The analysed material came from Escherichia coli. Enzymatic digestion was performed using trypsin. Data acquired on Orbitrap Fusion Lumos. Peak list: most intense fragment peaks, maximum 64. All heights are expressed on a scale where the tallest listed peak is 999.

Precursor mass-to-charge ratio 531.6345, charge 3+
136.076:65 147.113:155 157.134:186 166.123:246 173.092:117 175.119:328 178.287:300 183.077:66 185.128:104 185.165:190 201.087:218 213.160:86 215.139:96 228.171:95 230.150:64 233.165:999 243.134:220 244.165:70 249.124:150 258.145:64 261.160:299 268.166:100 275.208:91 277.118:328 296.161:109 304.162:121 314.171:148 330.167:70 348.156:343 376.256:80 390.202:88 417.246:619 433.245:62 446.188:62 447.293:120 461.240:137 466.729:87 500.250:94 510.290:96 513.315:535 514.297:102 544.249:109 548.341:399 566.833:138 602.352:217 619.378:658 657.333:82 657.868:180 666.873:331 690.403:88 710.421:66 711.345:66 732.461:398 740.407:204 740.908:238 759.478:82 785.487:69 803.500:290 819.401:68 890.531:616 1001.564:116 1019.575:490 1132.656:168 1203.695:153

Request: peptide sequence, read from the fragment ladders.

From precursor m/z 531.6345 and charge 3+, the neutral mass comes to 1591.882 Da.

y series, reading in from the C-terminus, initial value water plus a proton (19.018):
y1 147.113: +128.095 = K
y2 275.208: +128.095 = K
y3 376.256: +101.048 = T
y4 447.293: +71.037 = A
y5 548.341: +101.048 = T
y6 619.378: +71.037 = A
y7 732.461: +113.083 = L/I
y8 803.500: +71.039 = A
y9 890.531: +87.031 = S
y10 1019.575: +129.044 = E
y11 1132.656: +113.081 = L/I
y12 1203.695: +71.039 = A
Spacing between the final y ion and MH+: 389.19 = a stretch that the mass alone does not identify

b ladder from the N-terminus, baseline proton = 1.007:
b2 261.160: +260.153 = a mass that would fit F + L/I
b3 390.202: +129.042 = E
b4 461.240: +71.038 = A

From these steps alone: <gap 260.153>EALESALATATKK. I and L are not distinguished.

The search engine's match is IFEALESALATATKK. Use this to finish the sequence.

260.153 = IF (calculated 260.152)
Total: 1591.882 Da calculated, 1591.882 Da from the precursor.

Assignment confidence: 99%
Annotation: a2 (233.165), y6 (619.378), y9 (890.531), y10 (1019.575), y5 (548.341), y7 (732.461), FEA internal (348.156), y13²⁺ (666.873), FE internal (277.118), b2 (261.160), y8 (803.500), y14²⁺+i (740.908), LE internal (243.134), EA internal (201.087), y12²⁺ (602.352), y14²⁺ (740.407), AL-CO internal (157.134), y13-H2O²⁺ (657.868), y11 (1132.656), y1 (147.113), y12 (1203.695), FE-CO internal (249.124), EAL internal (314.171), y11²⁺ (566.833), b4 (461.240), y4 (447.293), AT internal (173.092), y10-H2O (1001.564), EAL-H2O internal (296.161), AL internal (185.128), y10²⁺ (510.290), LE-CO internal (215.139), y2 (275.208), b3 (390.202), y3 (376.256), LES internal (330.167), y8-H2O (785.487), EA-H2O internal (183.077), TK internal (230.150), a4 (433.245)